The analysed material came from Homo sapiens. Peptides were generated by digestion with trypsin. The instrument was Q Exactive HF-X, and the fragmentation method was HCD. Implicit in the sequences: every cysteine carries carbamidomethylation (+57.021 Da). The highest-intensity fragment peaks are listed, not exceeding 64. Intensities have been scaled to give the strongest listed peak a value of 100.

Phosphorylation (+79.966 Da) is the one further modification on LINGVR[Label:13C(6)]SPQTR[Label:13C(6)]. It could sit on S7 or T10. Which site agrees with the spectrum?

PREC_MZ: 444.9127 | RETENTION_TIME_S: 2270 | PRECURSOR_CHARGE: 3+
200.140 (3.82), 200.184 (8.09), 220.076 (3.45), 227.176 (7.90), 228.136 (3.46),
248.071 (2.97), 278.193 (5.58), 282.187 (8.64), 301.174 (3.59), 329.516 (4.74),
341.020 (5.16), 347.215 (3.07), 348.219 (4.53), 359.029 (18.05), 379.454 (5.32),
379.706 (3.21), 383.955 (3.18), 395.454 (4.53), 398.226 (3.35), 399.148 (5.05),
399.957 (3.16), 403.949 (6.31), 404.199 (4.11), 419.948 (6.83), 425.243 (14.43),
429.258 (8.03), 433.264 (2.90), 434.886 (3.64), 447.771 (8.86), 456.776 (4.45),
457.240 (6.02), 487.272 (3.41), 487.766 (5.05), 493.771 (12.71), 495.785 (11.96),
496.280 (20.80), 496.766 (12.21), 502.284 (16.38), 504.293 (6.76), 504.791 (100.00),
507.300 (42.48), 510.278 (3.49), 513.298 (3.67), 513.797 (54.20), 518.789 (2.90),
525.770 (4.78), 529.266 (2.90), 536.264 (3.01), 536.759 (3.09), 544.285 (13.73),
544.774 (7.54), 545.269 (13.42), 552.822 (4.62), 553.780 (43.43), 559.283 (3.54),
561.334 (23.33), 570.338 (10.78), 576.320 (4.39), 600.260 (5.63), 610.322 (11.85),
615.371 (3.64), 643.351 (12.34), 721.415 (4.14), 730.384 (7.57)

The site that agrees with y2 at 282.187 and y4 at 507.300 is S7 and not T10. The modification sits at S7, so the peptide is LINGVR[Label:13C(6)]S[Phospho]PQTR[Label:13C(6)].

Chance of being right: 99%
Ion assignments:
int. IN-CO	200.140
b2	227.176
int. IN	228.136
y2	282.187
int. NGVR[Label:13C(6)]	433.264
y8-H3PO4 2+	447.771
y9-H3PO4 2+	504.791
y4	507.300
y9-H2O 2+	544.774
y9-NH3 2+	545.269
y9 2+	553.780
y10-H3PO4 2+	561.334
y5-H3PO4	576.320
y10 2+	610.322